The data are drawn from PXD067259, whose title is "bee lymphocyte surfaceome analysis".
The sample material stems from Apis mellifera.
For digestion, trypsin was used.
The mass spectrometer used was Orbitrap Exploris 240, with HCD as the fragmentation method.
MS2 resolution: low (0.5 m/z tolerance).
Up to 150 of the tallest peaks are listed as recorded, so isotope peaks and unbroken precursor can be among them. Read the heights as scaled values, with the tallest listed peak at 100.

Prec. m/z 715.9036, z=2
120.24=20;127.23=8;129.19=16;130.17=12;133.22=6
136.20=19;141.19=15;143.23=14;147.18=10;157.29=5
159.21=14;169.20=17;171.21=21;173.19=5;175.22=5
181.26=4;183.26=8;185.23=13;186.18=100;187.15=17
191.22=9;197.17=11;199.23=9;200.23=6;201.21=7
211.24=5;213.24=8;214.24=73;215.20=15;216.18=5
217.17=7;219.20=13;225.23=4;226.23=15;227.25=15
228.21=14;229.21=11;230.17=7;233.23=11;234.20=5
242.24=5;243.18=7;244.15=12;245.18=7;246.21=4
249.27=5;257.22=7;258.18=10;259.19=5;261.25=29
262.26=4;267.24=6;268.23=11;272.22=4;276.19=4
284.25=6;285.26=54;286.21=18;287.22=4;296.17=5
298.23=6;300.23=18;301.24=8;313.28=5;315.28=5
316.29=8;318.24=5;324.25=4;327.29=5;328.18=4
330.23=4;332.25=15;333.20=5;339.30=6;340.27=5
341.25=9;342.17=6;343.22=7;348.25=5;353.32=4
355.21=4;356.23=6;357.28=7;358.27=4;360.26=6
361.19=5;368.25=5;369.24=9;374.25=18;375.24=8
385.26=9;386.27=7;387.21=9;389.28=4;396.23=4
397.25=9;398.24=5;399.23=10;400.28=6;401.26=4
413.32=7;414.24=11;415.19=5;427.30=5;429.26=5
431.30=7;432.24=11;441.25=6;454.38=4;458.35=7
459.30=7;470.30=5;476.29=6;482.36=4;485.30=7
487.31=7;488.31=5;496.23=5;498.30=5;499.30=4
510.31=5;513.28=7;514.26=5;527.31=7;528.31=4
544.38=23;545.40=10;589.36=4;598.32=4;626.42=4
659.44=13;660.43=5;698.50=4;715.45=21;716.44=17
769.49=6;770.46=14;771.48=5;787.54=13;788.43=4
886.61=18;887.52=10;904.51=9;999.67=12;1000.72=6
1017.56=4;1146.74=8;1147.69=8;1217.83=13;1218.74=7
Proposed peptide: NVAFLVQDGLLNK [0.99]
Modified residues: none | Monoisotopic mass: 1429.7929 Da | Explained intensity: 39% | Bond coverage: 11 of 12 | Protein match: Cob(I)yrinic acid a,c-diamide adenosyltransferase, mitochondrial (552180, A0A7M7TG02) | Position in protein: 171-183 | Order not shown by the fragments: N1-V2
Peak assignments:
186.18 → a2
214.24 → b2
285.26 → b3
261.25 → y2
544.38 → y5
120.24 → imm F
886.61 → y8
374.25 → y3
129.19 → y1-H2O
770.46 → y7-NH3
659.44 → y6
787.54 → y7
1217.83 → y11
999.67 → y9
432.24 → b4
197.17 → b2-NH3
414.24 → b4-H2O
268.23 → b3-NH3
147.18 → y1
545.40 → b5
1146.74 → y10
1147.69 → y10 13C
357.28 → y3-NH3
487.31 → y4
1218.74 → y11 13C
257.22 → a3
243.18 → y2-H2O
267.24 → b3-H2O
1000.72 → y9 13C
769.49 → y7-H2O
771.48 → y7-NH3 13C
660.43 → y6 13C
626.42 → b6-H2O
788.43 → y7 13C